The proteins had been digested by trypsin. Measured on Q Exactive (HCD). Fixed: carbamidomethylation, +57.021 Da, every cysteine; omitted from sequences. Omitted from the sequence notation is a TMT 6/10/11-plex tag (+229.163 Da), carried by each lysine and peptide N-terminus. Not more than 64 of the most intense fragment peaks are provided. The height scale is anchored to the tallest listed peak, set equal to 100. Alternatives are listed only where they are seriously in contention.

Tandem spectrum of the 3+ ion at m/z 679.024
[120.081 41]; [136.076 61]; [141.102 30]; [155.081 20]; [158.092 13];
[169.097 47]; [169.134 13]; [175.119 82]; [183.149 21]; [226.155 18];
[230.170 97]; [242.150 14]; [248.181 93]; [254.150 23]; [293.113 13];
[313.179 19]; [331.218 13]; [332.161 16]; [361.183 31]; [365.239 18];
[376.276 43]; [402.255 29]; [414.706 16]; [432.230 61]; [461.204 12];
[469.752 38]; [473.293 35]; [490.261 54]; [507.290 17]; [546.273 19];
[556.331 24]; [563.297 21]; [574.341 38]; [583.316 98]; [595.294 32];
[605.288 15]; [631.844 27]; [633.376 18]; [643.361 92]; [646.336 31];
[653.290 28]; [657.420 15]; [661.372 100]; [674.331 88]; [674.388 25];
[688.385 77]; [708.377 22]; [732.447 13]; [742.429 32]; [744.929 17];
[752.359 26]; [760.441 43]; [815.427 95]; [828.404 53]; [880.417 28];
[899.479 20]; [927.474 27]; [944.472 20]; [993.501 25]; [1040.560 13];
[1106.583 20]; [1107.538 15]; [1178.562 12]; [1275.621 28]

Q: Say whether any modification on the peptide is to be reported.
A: Negative.

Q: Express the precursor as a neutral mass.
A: Subtract 1.00728 from the m/z and multiply the result by 3: 2034.050 Da.

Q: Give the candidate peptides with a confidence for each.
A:
* TAATSVPAYEPLDSLDR	very strong, 99%

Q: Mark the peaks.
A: 175.119 is y1+; 490.261 is y4+; 605.288 is y5+; 815.427 is y7+; 944.472 is y8+; 1107.538 is y9+; 1178.562 is y10+; 1275.621 is y11+; 331.218 is b1+; 402.255 is b2+; 473.293 is b3+; 574.341 is b4+; 661.372 is b5+; 760.441 is b6+; 158.092 is y1-NH3+; 556.331 is b4-H2O+; 643.361 is b5-H2O+; 742.429 is b6-H2O+; 633.376 is a5+; 732.447 is a6+; 332.161 is internal PAY; 461.204 is internal PAYE; 136.076 is immonium Y; 230.170 is tag ion